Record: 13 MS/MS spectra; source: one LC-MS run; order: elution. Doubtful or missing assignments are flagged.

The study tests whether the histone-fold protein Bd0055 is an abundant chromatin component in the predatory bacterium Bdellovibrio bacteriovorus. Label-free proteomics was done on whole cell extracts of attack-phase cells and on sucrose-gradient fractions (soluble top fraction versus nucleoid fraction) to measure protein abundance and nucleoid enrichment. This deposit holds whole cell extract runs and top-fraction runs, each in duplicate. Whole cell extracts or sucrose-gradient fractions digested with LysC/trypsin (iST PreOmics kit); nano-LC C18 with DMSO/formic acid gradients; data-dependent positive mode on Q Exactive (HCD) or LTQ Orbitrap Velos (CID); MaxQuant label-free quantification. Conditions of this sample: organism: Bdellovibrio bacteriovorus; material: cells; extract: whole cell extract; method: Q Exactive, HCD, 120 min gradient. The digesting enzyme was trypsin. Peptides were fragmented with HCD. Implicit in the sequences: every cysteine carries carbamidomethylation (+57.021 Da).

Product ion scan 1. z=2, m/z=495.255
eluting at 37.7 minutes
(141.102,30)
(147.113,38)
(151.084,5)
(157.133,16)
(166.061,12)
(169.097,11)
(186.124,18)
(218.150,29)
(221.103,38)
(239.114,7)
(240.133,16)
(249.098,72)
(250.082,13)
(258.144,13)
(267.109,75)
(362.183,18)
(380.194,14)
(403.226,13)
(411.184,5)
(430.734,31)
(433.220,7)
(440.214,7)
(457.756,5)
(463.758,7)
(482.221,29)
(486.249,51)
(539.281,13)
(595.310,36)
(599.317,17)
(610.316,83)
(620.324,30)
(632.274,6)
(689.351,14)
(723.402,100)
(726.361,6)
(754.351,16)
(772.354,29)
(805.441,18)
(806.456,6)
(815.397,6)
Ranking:
  EHIAVAEAK, carrying a sodium ion in place of a proton (+21.982 Da) at an undetermined site (prob. 90%)
Annotated peaks:
* 147.113 = y1
* 218.150 = y2
* 440.214 = y4
* 539.281 = y5
* 610.316 = y6
* 723.402 = y7
* 430.734 = y8 2+
* 267.109 = b2
* 380.194 = b3
* 772.354 = b7
* 249.098 = b2-H2O
* 362.183 = b3-H2O
* 433.220 = b4-H2O
* 754.351 = b7-H2O
* 239.114 = a2
* 486.249 = precursor-H2O 2+

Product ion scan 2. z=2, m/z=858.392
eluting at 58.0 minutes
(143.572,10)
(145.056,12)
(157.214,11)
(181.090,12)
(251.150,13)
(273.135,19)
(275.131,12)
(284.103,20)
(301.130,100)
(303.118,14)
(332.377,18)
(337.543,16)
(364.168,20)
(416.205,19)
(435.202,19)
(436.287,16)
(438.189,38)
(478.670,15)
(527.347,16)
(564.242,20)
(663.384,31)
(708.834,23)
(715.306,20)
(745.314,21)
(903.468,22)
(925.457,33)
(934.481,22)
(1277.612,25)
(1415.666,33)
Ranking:
  YHHLDDASIVEACGK picked at isotope +1 (prob. 85%)
Annotated peaks:
* 364.168 = y3
* 435.202 = y4
* 564.242 = y5
* 934.481 = y9
* 1277.612 = y12
* 301.130 = b2
* 438.189 = b3
* 273.135 = a2
* 251.150 = internal-HL

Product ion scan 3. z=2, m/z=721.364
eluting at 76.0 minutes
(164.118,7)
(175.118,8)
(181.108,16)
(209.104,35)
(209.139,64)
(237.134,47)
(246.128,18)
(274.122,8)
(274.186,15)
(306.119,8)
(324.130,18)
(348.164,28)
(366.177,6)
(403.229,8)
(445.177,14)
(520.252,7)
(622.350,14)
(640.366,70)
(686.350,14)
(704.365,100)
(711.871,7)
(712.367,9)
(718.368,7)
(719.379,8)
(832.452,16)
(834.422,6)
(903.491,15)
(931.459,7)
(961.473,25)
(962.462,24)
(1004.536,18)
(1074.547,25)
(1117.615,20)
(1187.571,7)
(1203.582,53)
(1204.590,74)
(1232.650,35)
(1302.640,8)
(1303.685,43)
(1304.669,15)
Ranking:
  HVELGADISDEVR picked at isotope +2 (prob. 99%)
Annotated peaks:
* 175.118 = y1
* 274.186 = y2
* 403.229 = y3
* 718.368 = y6
* 1074.547 = y10
* 1203.582 = y11
* 1302.640 = y12
* 237.134 = b2
* 366.177 = b3
* 348.164 = b3-H2O
* 209.139 = a2
* 1204.590 = y11 13C

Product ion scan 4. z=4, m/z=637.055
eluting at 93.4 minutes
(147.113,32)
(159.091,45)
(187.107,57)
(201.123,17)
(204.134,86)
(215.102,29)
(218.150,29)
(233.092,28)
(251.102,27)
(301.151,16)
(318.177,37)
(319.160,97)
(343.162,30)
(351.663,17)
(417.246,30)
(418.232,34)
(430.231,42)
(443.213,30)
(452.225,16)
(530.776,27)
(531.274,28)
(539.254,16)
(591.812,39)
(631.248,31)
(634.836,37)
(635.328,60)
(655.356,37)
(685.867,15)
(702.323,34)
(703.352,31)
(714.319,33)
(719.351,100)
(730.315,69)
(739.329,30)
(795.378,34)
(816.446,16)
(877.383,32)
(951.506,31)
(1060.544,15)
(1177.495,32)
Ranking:
  YDSAHGVFNADVSTEGHNLIVN(deam)GK (prob. 45%)
  YDSAHGVFNADVSTEGHN(deam)LIVNGK (prob. 25%)
Annotated peaks, assuming the first:
* 147.113 = y1
* 204.134 = y2
* 319.160 = y3
* 418.232 = y4
* 318.177 = y9 3+
* 591.812 = y11 2+
* 635.328 = y12 2+
* 631.248 = b6
* 730.315 = b7
* 877.383 = b8
* 1177.495 = b11
* 187.107 = y2-NH3
* 301.151 = y3-H2O
* 251.102 = a2
* 702.323 = a7
* 215.102 = internal-DV

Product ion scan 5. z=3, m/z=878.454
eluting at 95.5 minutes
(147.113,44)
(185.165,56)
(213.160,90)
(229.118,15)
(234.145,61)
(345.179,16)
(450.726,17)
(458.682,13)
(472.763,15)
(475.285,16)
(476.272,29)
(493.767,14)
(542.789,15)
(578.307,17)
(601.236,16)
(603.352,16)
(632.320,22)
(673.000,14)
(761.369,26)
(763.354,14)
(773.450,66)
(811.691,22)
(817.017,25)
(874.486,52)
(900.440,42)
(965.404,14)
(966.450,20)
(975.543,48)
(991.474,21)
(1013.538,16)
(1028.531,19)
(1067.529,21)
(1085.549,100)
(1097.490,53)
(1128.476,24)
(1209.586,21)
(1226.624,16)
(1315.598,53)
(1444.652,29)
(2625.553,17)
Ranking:
  KVSDLNNEIAAASSEQTTGIQQISK picked at isotope +1 (prob. 99%)
Annotated peaks:
* 147.113 = y1
* 234.145 = y2
* 475.285 = y4
* 603.352 = y5
* 773.450 = y7
* 874.486 = y8
* 975.543 = y9
* 900.440 = b8
* 450.726 = b8 2+
* 1013.538 = b9
* 542.789 = b10 2+
* 578.307 = b11 2+
* 1226.624 = b12
* 1067.529 = b10-NH3

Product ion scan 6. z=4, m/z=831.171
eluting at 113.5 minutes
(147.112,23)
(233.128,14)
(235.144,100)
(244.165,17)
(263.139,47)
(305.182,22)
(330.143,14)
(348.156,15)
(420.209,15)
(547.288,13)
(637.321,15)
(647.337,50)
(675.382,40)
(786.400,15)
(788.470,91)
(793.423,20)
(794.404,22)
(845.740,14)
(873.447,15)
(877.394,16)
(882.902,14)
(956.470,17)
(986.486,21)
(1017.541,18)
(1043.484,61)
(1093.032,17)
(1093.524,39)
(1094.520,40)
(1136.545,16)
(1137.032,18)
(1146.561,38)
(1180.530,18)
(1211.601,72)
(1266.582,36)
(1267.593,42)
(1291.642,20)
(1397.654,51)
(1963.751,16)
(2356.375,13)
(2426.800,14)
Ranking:
  KLYVGNLPYSVDDEALHQHFAQFGAVDSAK picked at isotope +2 (prob. 90%)
Annotated peaks:
* 147.112 = y1
* 305.182 = y3
* 420.209 = y4
* 647.337 = y7
* 794.404 = y8
* 1043.484 = y19 2+
* 1093.032 = y20 2+
* 1136.545 = y21 2+
* 1266.582 = y23 2+
* 675.382 = b6
* 788.470 = b7
* 330.143 = internal-PYS-H2O
* 348.156 = internal-PYS

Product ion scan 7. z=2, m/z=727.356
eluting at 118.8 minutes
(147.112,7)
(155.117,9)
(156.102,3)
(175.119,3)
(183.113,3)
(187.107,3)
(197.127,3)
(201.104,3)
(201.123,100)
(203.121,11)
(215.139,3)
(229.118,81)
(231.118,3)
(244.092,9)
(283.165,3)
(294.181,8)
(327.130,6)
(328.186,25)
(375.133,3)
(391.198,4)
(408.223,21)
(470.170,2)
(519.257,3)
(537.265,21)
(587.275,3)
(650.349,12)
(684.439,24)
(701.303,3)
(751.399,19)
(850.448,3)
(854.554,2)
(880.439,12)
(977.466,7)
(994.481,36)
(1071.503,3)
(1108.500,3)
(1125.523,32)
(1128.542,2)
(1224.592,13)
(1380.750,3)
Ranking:
  DIVMNETLENFK picked at isotope +1 (prob. 99%)
Annotated peaks:
* 147.112 = y1
* 294.181 = y2
* 408.223 = y3
* 537.265 = y4
* 650.349 = y5
* 751.399 = y6
* 880.439 = y7
* 994.481 = y8
* 1125.523 = y9
* 1224.592 = y10
* 229.118 = b2
* 328.186 = b3
* 391.198 = y3-NH3
* 519.257 = y4-H2O
* 1108.500 = y9-NH3
* 201.123 = a2
* 197.127 = internal-TL-H2O
* 203.121 = internal-VM-CO
* 215.139 = internal-TL
* 231.118 = internal-VM
* 244.092 = internal-NE
* 375.133 = internal-MNE

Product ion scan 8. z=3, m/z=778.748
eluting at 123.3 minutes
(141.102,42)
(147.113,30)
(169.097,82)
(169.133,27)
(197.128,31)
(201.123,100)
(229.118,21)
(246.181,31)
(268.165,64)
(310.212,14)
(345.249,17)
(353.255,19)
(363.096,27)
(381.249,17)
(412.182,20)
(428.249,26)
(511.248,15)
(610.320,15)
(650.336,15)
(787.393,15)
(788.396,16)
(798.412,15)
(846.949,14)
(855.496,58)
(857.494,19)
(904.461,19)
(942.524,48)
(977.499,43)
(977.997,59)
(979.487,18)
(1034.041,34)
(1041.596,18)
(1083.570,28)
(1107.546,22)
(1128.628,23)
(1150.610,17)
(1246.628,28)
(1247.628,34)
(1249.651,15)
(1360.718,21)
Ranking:
  APVIFDNTVQVSVSPANEVVVK with a sodium ion in place of a proton (+21.982 Da); the site is not settled (prob. 90%)
Annotated peaks:
* 147.113 = y1
* 246.181 = y2
* 345.249 = y3
* 855.496 = y8
* 428.249 = y8 2+
* 942.524 = y9
* 1041.596 = y10
* 1128.628 = y11
* 977.499 = y18 2+
* 1034.041 = y19 2+
* 1083.570 = y20 2+
* 169.097 = b2
* 268.165 = b3
* 381.249 = b4
* 979.487 = b9
* 1107.546 = b10
* 141.102 = a2
* 353.255 = a4
* 169.133 = internal-PV-CO
* 197.128 = internal-PV
* 201.123 = internal-TV
* 229.118 = internal-EV
* 310.212 = internal-PVI
* 412.182 = internal-PANE
* 511.248 = internal-PANEV
* 610.320 = internal-PANEVV
* 977.997 = y18 2+ 13C

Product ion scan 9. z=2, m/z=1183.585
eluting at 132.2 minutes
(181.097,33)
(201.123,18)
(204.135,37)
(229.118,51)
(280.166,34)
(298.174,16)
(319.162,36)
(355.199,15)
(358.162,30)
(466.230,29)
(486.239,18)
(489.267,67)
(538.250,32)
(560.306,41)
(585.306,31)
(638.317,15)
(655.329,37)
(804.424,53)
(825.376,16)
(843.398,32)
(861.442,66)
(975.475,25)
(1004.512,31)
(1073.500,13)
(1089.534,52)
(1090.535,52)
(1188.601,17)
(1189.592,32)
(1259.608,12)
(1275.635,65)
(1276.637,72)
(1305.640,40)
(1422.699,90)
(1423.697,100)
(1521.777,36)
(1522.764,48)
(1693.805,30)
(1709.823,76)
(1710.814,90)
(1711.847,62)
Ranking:
  VEEPTVGMVFSVNNGPFAGLDGK picked at isotope +2 (prob. 99%)
Annotated peaks:
* 204.135 = y2
* 319.162 = y3
* 489.267 = y5
* 560.306 = y6
* 804.424 = y8
* 861.442 = y9
* 1188.601 = y12
* 638.317 = y13 2+
* 1422.699 = y14
* 1521.777 = y15
* 1709.823 = y17
* 229.118 = b2
* 358.162 = b3
* 655.329 = b6
* 843.398 = b8
* 1089.534 = b10
* 1275.635 = b12
* 538.250 = b5-H2O
* 825.376 = b8-H2O
* 201.123 = a2
* 280.166 = internal-PTV-H2O
* 298.174 = internal-PTV
* 355.199 = internal-PTVG
* 486.239 = internal-PTVGM
* 585.306 = internal-PTVGMV
* 1090.535 = b10 13C
* 1276.637 = b12 13C
* 1423.697 = y14 13C
* 1710.814 = y17 13C

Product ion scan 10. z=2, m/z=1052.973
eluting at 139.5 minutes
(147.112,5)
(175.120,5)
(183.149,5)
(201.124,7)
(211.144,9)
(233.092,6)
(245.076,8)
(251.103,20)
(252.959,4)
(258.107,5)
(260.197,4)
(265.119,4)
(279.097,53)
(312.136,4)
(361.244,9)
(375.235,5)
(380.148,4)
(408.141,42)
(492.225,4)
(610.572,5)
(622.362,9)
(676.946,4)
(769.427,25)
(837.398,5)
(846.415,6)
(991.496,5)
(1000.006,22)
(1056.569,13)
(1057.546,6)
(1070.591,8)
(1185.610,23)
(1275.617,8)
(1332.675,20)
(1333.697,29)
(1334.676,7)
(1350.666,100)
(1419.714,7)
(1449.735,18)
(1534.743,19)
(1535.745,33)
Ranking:
  YDEYN(deam)SFDTSIFNFTLK (prob. 90%)
Annotated peaks:
* 147.112 = y1
* 260.197 = y2
* 361.244 = y3
* 622.362 = y5
* 769.427 = y6
* 1070.591 = y9
* 1185.610 = y10
* 1332.675 = y11
* 1419.714 = y12
* 1534.743 = y13
* 279.097 = b2
* 408.141 = b3
* 251.103 = a2
* 380.148 = a3
* 201.124 = internal-SI
* 245.076 = internal-DE
* 1535.745 = y13 13C

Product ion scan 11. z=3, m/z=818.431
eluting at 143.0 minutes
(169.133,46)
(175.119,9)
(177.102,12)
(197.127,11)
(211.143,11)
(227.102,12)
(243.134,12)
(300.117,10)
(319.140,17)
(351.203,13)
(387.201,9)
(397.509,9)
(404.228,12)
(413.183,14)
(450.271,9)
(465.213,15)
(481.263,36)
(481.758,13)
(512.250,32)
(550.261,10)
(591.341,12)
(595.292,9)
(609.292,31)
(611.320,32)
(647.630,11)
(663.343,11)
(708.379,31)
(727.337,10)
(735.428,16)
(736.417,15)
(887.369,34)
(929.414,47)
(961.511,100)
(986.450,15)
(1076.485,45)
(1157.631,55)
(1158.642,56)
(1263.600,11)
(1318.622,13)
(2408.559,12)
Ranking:
  GFNLYLMSQAGLPVPEWVVFGK picked at isotope +1 (prob. 90%)
Annotated peaks:
* 351.203 = y3
* 450.271 = y4
* 735.428 = y6
* 961.511 = y8
* 481.263 = y8 2+
* 1157.631 = y10
* 319.140 = b3
* 595.292 = b5
* 708.379 = b6
* 177.102 = a2
* 413.183 = internal-PEW
* 512.250 = internal-VPEW
* 611.320 = internal-PEWVV
* 1158.642 = y10 13C

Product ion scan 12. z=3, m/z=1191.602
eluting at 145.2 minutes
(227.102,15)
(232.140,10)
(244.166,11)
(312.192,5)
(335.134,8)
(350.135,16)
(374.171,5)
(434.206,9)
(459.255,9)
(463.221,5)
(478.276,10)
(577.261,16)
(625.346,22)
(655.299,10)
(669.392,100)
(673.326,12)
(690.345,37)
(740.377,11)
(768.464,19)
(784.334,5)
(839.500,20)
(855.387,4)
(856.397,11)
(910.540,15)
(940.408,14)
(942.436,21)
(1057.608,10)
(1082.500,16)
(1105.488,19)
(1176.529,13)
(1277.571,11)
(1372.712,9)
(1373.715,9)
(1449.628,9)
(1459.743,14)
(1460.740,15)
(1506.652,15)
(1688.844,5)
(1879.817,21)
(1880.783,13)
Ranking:
  SDFLNIPEIDAEEANLLEVSGEEFAAVPLTNPK picked at isotope +1 (prob. 85%)
Annotated peaks:
* 244.166 = y2
* 459.255 = y4
* 669.392 = y6
* 768.464 = y7
* 839.500 = y8
* 910.540 = y9
* 1057.608 = y10
* 1372.712 = y13
* 1459.743 = y14
* 350.135 = b3
* 463.221 = b4
* 577.261 = b5
* 690.345 = b6
* 673.326 = b6-NH3
* 227.102 = internal-PE
* 312.192 = internal-PLT
* 1373.715 = y13 13C
* 1460.740 = y14 13C

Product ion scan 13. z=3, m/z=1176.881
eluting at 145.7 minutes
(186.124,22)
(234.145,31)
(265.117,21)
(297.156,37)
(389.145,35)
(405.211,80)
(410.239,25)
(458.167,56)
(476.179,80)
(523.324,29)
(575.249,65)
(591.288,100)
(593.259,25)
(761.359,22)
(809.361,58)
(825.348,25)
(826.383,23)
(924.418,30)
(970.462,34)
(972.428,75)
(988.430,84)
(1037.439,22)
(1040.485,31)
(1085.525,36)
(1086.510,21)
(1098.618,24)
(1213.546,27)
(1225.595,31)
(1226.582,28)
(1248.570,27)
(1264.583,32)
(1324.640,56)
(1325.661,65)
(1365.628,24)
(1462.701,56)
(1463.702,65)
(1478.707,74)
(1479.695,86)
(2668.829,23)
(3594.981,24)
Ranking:
  EYNSVM(ox)PAQILSDEDAANVLTYIYSMWGNSK picked at isotope +3 (prob. 80%)
  EYNSVM(ox)PAQ(deam)ILSDEDAANVLTYIYSMWGNSK picked at isotope +2 (prob. 5%)
Annotated peaks, assuming the first:
* 234.145 = y2
* 405.211 = y4
* 591.288 = y5
* 809.361 = y7
* 972.428 = y8
* 1085.525 = y9
* 1248.570 = y10
* 1462.701 = y12
* 593.259 = b5
* 389.145 = b3-H2O
* 476.179 = b4-H2O
* 575.249 = b5-H2O
* 265.117 = a2
* 297.156 = internal-PAQ
* 410.239 = internal-PAQI
* 523.324 = internal-PAQIL
* 1463.702 = y12 13C